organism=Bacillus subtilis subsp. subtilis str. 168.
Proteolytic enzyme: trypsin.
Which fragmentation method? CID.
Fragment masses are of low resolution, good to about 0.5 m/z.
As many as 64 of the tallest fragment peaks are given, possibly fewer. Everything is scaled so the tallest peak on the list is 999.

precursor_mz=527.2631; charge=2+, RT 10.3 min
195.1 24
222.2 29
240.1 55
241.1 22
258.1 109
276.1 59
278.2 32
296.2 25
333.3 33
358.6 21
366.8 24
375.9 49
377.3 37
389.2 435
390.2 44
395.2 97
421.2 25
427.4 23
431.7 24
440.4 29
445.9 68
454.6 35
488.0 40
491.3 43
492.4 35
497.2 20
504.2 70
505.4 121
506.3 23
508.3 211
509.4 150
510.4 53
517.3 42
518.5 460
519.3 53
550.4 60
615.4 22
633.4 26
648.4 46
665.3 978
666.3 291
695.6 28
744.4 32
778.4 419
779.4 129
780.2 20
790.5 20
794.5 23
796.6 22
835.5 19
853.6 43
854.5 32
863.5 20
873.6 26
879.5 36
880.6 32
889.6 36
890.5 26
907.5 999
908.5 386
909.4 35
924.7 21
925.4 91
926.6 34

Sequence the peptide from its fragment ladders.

The precursor ion (m/z 527.2631, charge 2+) has a neutral mass of 1052.512 Da.

We read the y series from the C-terminus, starting from water plus a proton (19.018):
y2 276.1: +257.1 = a gap that could be A + W, or C(+57.02) + P, or E + K/Q, or R + T
y3 389.2: +113.1 = L/I
y4 504.2: +115.0 = D
y5 633.4: +129.2 = E
End of the y ladder to MH+: 420.1 = residues left unassigned

We read the b series from the N-terminus, starting from a proton (1.007):
b? 421.2: +420.2 = residues left unassigned
b? 665.3: +244.1 = a gap that could be D + E, or F + P, or L/I + M, or M(+15.99) + P
b? 778.4: +113.1 = L/I
b? 907.5: +129.1 = E
What remains between the final b ion and the whole peptide (MH+, less water)? 128.0 = K/Q

That gives [gap 420.2]EDLE(K/Q); these steps do not settle the rest. I and L are not distinguished.

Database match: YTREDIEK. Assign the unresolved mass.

The gap of 420.2 is YTR, calculated 420.212.
The whole peptide comes to 1052.514 Da, against 1052.512 measured.

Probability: 0.99
Fragment ions:
| m/z | ion |
|---|---|
| 258.1 | y2-H2O |
| 276.1 | y2 |
| 389.2 | y3 |
| 390.2 | y3 isotope |
| 395.2 | y6++ |
| 421.2 | b3 |
| 504.2 | y4 |
| 518.5 | precursor-H2O++ |
| 633.4 | y5 |
| 665.3 | b5 |
| 666.3 | b5 isotope |
| 778.4 | b6 |
| 779.4 | b6 isotope |
| 879.5 | a7 |
| 907.5 | b7 |
| 908.5 | b7 isotope |